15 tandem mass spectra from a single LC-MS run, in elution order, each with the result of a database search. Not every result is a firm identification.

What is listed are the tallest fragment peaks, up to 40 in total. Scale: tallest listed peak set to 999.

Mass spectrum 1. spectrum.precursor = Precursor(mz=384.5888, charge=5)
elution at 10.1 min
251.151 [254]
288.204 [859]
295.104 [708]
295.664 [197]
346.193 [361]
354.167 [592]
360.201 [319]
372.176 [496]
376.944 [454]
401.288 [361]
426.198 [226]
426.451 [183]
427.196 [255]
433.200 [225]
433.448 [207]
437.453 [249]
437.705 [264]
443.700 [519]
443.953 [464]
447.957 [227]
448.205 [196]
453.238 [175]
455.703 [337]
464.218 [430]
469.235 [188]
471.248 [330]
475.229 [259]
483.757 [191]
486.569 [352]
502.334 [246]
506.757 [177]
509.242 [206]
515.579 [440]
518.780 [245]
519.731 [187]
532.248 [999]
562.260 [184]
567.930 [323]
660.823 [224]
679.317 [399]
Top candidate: LNFSHGSHEQHAENIAK (prob. 0.65)
Explained peaks: 660.823 y12++; 486.569 y13+++; 515.579 y14+++; 372.176 b7++; 567.930 b15+++
Likely co-fragmented peptide: HPHVFGDGQR (3+), giving 360.201 y3; 471.248 b4; 475.229 y4; 532.248 y5; 679.317 y6

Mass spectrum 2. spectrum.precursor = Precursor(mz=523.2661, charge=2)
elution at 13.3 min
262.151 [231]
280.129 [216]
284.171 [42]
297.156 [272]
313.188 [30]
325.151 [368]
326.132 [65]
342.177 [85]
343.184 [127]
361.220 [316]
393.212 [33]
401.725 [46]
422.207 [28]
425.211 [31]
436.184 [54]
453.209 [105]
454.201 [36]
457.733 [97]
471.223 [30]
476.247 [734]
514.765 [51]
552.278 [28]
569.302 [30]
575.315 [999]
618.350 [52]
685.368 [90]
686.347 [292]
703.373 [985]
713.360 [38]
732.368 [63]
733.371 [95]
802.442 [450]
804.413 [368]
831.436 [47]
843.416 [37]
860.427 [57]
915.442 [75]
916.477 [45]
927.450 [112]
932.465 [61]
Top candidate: ENVQVDVSR (prob. 0.99)
Explained peaks: 262.151 y2; 361.220 y3; 476.247 y4; 575.315 y5; 703.373 y6; 802.442 y7; 401.725 y7++; 916.477 y8; 471.223 b4; 685.368 y6-H2O; 686.347 y6-NH3; 343.184 y6-H2O++; 393.212 y7-NH3++; 325.151 b3-H2O; 326.132 b3-NH3; 453.209 b4-H2O; 552.278 b5-H2O; 342.177 int(NVQ)

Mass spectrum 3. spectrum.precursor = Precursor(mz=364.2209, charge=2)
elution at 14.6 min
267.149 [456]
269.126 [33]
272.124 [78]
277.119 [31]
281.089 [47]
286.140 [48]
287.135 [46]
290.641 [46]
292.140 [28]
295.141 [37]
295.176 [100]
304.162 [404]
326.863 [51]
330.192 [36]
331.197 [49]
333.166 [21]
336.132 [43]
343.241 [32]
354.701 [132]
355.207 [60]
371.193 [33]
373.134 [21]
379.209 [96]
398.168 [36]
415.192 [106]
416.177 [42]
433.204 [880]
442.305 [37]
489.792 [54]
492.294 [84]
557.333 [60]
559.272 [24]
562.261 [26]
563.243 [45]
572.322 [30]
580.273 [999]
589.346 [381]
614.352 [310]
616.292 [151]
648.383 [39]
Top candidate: LGDVVPK (prob. 0.90)
Explained peaks: 343.241 y3; 442.305 y4; 557.333 y5; 614.352 y6; 286.140 b3

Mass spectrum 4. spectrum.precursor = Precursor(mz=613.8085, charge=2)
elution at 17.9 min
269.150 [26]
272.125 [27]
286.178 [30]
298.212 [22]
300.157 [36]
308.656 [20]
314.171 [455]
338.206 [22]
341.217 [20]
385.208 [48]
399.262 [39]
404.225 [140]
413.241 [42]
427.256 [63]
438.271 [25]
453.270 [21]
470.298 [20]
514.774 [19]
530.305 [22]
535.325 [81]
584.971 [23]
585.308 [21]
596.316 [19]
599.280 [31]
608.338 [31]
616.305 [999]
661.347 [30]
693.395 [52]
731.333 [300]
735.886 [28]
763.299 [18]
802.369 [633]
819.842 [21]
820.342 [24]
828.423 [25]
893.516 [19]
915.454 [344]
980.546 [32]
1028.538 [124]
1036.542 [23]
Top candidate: DMSSLGTPPPPK (prob. 0.90)
Explained peaks: 341.217 y3; 438.271 y4; 535.325 y5; 693.395 y7; 893.516 y9; 980.546 y10

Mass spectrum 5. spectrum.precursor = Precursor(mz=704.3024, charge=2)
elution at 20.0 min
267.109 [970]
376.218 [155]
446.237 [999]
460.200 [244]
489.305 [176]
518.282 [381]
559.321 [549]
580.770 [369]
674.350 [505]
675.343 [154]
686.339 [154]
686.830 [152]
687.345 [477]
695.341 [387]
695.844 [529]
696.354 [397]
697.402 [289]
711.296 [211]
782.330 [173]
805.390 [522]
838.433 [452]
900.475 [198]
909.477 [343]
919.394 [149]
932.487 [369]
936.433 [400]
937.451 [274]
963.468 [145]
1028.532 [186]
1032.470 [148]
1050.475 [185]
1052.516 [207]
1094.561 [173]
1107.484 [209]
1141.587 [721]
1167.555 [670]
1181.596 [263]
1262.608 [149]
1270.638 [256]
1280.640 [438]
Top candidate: DANGNMMDLPSSR (prob. 0.99)
Explained peaks: 446.237 y4; 559.321 y5; 674.350 y6; 805.390 y7; 936.433 y8; 1050.475 y9; 1032.470 y9-H2O

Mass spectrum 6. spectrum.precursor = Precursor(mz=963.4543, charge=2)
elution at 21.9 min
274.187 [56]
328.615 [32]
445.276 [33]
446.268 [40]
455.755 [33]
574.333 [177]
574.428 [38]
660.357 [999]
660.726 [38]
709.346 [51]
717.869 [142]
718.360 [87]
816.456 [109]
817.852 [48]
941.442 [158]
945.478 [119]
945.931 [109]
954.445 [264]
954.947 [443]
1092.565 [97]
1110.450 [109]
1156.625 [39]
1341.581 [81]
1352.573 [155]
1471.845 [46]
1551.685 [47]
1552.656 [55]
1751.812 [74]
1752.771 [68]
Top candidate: GMSSEDARFELEQATVR (prob. 0.99)
Explained peaks: 274.187 y2; 446.268 y4; 574.333 y5; 816.456 y7; 1092.565 y9; 660.357 y11++; 717.869 y12++; 1110.450 b10; 1352.573 b12; 1551.685 b14; 709.346 y12-NH3++; 817.852 b15-H2O++; 954.445 precursor-H2O++; 954.947 precursor-NH3++

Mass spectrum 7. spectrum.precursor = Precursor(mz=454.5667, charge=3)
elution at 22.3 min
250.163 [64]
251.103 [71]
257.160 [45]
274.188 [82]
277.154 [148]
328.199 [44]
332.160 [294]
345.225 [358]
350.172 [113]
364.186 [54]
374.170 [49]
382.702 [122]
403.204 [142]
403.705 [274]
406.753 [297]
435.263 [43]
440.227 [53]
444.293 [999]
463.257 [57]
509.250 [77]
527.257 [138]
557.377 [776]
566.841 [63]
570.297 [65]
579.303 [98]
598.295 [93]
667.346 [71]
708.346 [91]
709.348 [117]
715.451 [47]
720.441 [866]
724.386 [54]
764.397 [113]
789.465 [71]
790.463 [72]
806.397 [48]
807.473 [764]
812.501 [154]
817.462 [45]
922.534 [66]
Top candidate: RPADSAPFEFPK (prob. 0.90)
Explained peaks: 667.346 y5; 764.397 y6; 382.702 y6++; 440.227 b4; 527.257 b5; 598.295 b6; 509.250 b5-H2O; 570.297 a6
Likely co-fragmented peptide: VSYLVAVR (2+), giving 274.188 y2; 345.225 y3; 350.172 b3; 444.293 y4; 463.257 b4; 557.377 y5; 720.441 y6; 807.473 y7

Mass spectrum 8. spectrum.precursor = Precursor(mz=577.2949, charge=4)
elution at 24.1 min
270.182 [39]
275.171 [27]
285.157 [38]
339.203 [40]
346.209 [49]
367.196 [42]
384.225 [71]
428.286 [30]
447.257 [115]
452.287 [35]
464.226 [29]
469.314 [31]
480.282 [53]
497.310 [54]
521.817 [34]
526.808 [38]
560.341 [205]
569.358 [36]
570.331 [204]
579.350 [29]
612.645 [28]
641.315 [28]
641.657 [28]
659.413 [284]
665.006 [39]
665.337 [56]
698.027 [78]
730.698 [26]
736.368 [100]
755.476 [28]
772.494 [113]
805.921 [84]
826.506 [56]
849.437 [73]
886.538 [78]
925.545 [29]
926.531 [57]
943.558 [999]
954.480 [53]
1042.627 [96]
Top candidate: VDVASHSPQMDPLRQDLLER (prob. 0.90)
Explained peaks: 570.331 y9++; 805.921 y13++; 849.437 y14++; 665.006 y17+++; 698.027 y18+++; 736.368 y19+++; 367.196 b4-H2O; 665.337 y17+++ M+1

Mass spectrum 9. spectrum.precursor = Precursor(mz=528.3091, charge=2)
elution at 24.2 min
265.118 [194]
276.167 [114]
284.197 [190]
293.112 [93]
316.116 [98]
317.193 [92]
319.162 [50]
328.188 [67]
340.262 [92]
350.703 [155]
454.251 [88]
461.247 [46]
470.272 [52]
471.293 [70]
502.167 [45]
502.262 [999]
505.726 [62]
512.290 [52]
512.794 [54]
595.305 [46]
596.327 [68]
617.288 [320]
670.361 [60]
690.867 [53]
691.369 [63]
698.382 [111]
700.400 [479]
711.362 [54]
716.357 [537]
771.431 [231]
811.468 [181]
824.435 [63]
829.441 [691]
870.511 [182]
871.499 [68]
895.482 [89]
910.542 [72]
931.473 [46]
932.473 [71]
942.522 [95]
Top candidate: LLIVDPETR (prob. 0.99)
Explained peaks: 276.167 y2; 502.262 y4; 617.288 y5; 716.357 y6; 829.441 y7; 942.522 y8; 340.262 b3; 328.188 int(IVD)

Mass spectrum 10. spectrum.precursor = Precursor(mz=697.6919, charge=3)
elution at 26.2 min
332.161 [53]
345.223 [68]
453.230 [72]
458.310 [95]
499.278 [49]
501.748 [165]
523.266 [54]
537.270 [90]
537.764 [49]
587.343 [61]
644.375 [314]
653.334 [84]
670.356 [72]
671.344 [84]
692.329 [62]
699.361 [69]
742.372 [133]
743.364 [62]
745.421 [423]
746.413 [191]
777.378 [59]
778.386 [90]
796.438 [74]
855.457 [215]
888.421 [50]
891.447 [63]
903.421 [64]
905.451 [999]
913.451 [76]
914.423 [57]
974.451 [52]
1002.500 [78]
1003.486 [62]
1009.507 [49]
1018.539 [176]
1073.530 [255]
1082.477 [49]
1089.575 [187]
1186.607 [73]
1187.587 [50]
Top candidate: GKVVDGDAIM[+15.9949]AIC[+57.0215]TGELVAR (prob. 0.99)
Explained peaks: 345.223 y3; 458.310 y4; 587.343 y5; 644.375 y6; 745.421 y7; 905.451 y8; 453.230 y8++; 1018.539 y9; 1089.575 y10; 671.344 b7; 742.372 b8; 855.457 b9; 1002.500 b10; 501.748 b10++; 1073.530 b11; 537.270 b11++; 1186.607 b12; 888.421 y8-NH3; 653.334 b7-H2O; 332.161 int(AIM[+15.9949])

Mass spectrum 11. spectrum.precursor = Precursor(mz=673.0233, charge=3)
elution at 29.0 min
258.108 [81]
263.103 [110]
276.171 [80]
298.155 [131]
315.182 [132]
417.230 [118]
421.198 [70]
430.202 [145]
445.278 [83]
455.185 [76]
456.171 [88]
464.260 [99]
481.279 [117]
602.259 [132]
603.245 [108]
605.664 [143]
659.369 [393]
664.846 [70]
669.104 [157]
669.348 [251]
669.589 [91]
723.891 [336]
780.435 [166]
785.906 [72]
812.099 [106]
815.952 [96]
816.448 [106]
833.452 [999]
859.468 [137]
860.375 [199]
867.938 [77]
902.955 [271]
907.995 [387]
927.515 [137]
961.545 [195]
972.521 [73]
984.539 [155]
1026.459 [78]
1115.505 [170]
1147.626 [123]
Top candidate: LVAYAMGRDDAPLDVAALR (prob. 0.60) or VLDSEQLLGWLDRYPGR (prob. 0.05)
Explained peaks (first sequence): 785.906 y15++; 902.955 y17++

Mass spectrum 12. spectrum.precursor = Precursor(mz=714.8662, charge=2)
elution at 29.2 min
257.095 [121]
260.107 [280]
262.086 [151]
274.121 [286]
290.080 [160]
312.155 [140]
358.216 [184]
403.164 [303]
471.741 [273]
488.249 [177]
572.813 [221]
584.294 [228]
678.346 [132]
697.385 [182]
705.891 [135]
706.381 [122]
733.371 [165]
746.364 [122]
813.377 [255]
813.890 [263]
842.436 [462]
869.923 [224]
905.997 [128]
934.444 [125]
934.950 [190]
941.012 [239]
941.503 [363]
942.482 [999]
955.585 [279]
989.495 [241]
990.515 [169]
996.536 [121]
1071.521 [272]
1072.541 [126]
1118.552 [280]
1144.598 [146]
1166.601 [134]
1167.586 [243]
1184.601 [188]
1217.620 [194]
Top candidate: MLLEPVQAGEWR (prob. 0.90)
Explained peaks: 746.364 y6; 942.482 y8; 471.741 y8++; 1071.521 y9; 1184.601 y10; 358.216 b3; 1166.601 y10-H2O; 1167.586 y10-NH3; 584.294 y10-NH3++
Likely co-fragmented peptide: LC[+57.0215]ELC[+57.0215]TFVEFPKETPDR (3+), giving 274.121 b2; 403.164 b3; 488.249 y4; 842.436 y7; 1118.552 y9; 1217.620 y10

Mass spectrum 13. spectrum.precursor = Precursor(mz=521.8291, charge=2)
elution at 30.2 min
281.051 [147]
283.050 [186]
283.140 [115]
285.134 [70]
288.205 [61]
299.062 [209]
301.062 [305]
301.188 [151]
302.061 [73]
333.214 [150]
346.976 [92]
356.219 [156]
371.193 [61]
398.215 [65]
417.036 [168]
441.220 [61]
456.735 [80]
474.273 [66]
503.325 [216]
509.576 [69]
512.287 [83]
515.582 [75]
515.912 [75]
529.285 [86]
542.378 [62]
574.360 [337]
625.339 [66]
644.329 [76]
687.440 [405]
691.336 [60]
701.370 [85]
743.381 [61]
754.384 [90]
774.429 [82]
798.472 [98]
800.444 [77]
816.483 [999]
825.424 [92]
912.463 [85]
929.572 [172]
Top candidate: LLEIAGLSVK (prob. 0.99)
Explained peaks: 333.214 y3; 503.325 y5; 574.360 y6; 687.440 y7; 816.483 y8; 929.572 y9; 356.219 b3; 798.472 y8-H2O; 371.193 int(EIAG)

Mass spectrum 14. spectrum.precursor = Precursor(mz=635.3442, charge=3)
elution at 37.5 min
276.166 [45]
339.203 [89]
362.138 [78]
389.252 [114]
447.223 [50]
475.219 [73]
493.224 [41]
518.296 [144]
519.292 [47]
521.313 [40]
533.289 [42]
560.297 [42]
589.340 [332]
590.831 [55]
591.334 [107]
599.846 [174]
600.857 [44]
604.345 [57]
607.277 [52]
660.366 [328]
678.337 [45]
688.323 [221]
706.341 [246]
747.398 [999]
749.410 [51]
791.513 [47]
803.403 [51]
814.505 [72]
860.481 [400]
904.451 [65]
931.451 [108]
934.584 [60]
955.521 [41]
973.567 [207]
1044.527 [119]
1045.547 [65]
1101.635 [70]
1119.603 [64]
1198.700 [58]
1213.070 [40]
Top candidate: ESYLNVPQLLSAAEITR (prob. 0.99)
Explained peaks: 276.166 y2; 389.252 y3; 518.296 y4; 589.340 y5; 660.366 y6; 747.398 y7; 860.481 y8; 973.567 y9; 1101.635 y10; 1198.700 y11; 599.846 y11++; 493.224 b4; 607.277 b5; 706.341 b6; 803.403 b7; 931.451 b8; 1044.527 b9; 590.831 y11-H2O++; 591.334 y11-NH3++; 362.138 b3-H2O; 475.219 b4-H2O; 688.323 b6-H2O; 339.203 int(PQL)

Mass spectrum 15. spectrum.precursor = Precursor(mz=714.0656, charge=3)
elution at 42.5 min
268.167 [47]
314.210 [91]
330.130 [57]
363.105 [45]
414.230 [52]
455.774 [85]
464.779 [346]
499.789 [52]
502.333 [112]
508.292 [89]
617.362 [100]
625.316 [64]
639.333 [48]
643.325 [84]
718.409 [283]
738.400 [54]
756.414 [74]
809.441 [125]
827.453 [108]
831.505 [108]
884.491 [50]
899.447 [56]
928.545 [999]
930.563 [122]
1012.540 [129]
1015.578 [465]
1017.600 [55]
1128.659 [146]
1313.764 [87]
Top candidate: TVLAEELAGQLSPLTDTLLR (prob. 0.99)
Explained peaks: 502.333 y4; 617.362 y5; 718.409 y6; 831.505 y7; 928.545 y8; 464.779 y8++; 1015.578 y9; 508.292 y9++; 1128.659 y10; 1313.764 y12; 314.210 b3; 643.325 b6; 756.414 b7; 827.453 b8; 1012.540 b10; 455.774 y8-H2O++; 499.789 y9-NH3++; 625.316 b6-H2O; 738.400 b7-H2O; 809.441 b8-H2O; 330.130 int(AEE)

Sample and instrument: Organism of origin: Myxococcus xanthus DK 1622. The study asks how the phosphorylated single-domain response regulator EpsW activates exopolysaccharide biosynthesis in Myxococcus xanthus. It compares whole-cell proteomes of an epsW deletion mutant and wild type, and uses MiniTurbo proximity labelling (mTurbo-EpsW versus an sfGFP-mTurbo control) in wild type, difE and difD difG mutant backgrounds to find EpsW interaction partners. Cells grown exponentially in 1% CTT broth; whole-cell SLS lysis, trypsin digest and DIA, or biotin labelling, streptavidin pull-down and on-bead digest with DDA; nanoLC C18, Orbitrap Exploris 480, HCD. Conditions of this sample: strain: DK1622 background; material: cells. Digested with trypsin. Peptides were fragmented with HCD and the spectra were recorded on Orbitrap Exploris 480.